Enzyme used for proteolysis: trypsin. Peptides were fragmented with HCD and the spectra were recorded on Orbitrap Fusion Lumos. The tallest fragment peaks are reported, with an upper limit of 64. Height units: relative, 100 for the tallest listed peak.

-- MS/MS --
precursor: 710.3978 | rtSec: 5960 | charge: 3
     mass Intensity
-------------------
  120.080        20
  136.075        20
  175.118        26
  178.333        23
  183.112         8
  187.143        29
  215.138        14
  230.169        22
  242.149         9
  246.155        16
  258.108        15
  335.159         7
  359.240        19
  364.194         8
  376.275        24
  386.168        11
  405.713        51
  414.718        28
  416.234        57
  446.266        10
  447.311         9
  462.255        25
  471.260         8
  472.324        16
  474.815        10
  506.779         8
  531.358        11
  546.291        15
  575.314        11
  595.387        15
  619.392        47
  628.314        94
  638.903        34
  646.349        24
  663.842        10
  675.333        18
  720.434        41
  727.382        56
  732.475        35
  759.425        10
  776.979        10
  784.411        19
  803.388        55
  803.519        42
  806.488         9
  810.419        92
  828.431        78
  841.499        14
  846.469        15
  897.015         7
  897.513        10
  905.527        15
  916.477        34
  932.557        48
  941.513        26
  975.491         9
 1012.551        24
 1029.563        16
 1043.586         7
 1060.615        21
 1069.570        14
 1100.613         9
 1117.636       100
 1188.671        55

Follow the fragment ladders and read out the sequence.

At charge 3+, a precursor m/z of 710.3978 gives a neutral mass of 2128.172 Da.

y series, C-terminal residue first, counted from water plus a proton (19.018):
y1 175.118: +156.100 = R
y2 246.155: +71.037 = A
y3 359.240: +113.085 = L/I
y4 472.324: +113.084 = L/I
y5 619.392: +147.068 = F
y6 732.475: +113.083 = L/I
y7 803.519: +71.044 = A
y8 932.557: +129.038 = E
y9 1060.615: +128.058 = Q
y10 1117.636: +57.021 = G
y11 1188.671: +71.035 = A
Gap from the last y ion to MH+: 940.51 = an unresolved gap

b series, read from the N-terminus, beginning at a proton (1.007):
b ion 416.234: +415.227 = a gap (could be W, or A + D, or E + G, after taking off the terminal +229.16, in either order)
b ion 628.314: +212.080 = a gap (could be D + P, in either order)
b ion 727.382: +99.068 = V
b ion 828.431: +101.049 = T
b ion 941.513: +113.082 = L/I
b ion 1012.551: +71.038 = A
b ion 1069.570: +57.019 = G

Combined: [415.227][212.080]VTLAGQEALFLLAR. These steps give only the mass of each gap. L = Leu or Ile.

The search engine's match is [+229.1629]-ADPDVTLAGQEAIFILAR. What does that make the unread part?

[+229.1629]-AD accounts for the 415.227 gap (calc. 415.227).
PD accounts for the 212.080 gap (calc. 212.080).
Its calculated mass is 2128.173 Da, and the precursor gives 2128.172.

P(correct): 0.99
Fragment ions:
m/z 175.118: y1
m/z 246.155: y2
m/z 359.240: y3
m/z 472.324: y4
m/z 619.392: y5
m/z 732.475: y6
m/z 803.519: y7
m/z 932.557: y8
m/z 1060.615: y9
m/z 1117.636: y10
m/z 1188.671: y11
m/z 416.234: b2
m/z 628.314: b4
m/z 727.382: b5
m/z 828.431: b6
m/z 941.513: b7
m/z 1012.551: b8
m/z 1069.570: b9
m/z 1043.586: y9-NH3
m/z 1100.613: y10-NH3
m/z 810.419: b6-H2O
m/z 187.143: int(TL-CO)
m/z 215.138: int(TL)
m/z 242.149: int(LAG)
m/z 258.108: int(QE)
m/z 386.168: int(AGQE)
m/z 120.080: immonium F
m/z 230.169: cleaved tag